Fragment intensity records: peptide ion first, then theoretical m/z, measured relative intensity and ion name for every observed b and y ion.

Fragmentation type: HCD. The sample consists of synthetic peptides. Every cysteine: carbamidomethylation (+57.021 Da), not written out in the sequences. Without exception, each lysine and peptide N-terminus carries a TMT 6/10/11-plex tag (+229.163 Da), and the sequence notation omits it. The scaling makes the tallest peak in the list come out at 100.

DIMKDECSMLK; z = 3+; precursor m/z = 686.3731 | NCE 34
345.197;95 "b1"
376.276;100 "y1"
458.281;30 "b2"
473.793;8 "b4^2"
489.360;28 "y2"
531.307;54 "b5^2"
589.322;23 "b3"
595.828;20 "b6^2"
620.400;20 "y3"
675.844;19 "b7^2"
707.432;22 "y4"
719.360;35 "b8^2"
734.899;17 "y8^2"
784.880;20 "b9^2"
800.419;11 "y9^2"
841.422;25 "b10^2"
856.961;16 "y10^2"
867.463;24 "y5"
996.506;27 "y6"
1061.607;12 "b5"
1111.532;22 "y7"
1468.790;18 "y8"

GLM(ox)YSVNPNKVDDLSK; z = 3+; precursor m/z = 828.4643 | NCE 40
287.192;78 "b1"
376.276;83 "y1"
400.276;89 "b2"
463.308;60 "y2"
547.311;17 "b3"
576.392;100 "y3"
631.890;11 "y7^2"
688.911;6 "y8^2"
691.419;68 "y4"
710.374;8 "b4"
737.438;67 "y9^2"
789.939;3 "b10^2"
794.459;16 "y10^2"
797.406;14 "b5"
806.446;55 "y5"
843.993;11 "y11^2"
887.509;12 "y12^2"
896.475;6 "b6"
905.514;39 "y6"
969.041;6 "y13^2"
1010.518;13 "b7"
1262.772;4 "y7"
1376.815;4 "y8"
1473.868;13 "y9"
1587.911;3 "y10"

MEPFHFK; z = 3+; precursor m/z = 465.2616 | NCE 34
330.705;33 "y3^2"
361.211;12 "b1"
376.276;42 "y1"
404.239;2 "y4^2"
436.220;11 "b5^2"
452.766;5 "y5^2"
490.253;54 "b2"
523.344;100 "y2"
587.306;20 "b3"
660.403;19 "y3"
734.374;68 "b4"
807.471;3 "y4"
871.433;2 "b5"
904.524;1 "y5"

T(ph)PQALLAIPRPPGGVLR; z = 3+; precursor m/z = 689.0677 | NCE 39
175.119;51 "y1"
288.203;2 "y2"
299.687;1 "y6^2"
348.214;10 "y7^2"
411.184;43 "b1"
444.293;2 "y4"
474.791;11 "y9^2"
501.314;4 "y5"
531.333;5 "y10^2"
598.367;12 "y6"
623.393;14 "y12^2"
636.296;2 "b3"
679.935;10 "y13^2"
695.420;32 "y7"
707.333;8 "b4"
715.454;17 "y14^2"
734.418;2 "b11^2"
779.483;14 "y15^2"
820.417;7 "b5"
828.009;100 "y16^2"
839.966;1 "b14^2"
946.042;1 "b16^2"
948.574;4 "y9"
1004.538;3 "b7"
1245.779;2 "y12"

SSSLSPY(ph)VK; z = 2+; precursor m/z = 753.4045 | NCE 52
317.202;53 "b1"
404.234;57 "b2"
475.344;22 "y2"
491.266;100 "b3"
604.350;25 "b4"
691.382;19 "b5"
815.427;8 "y4"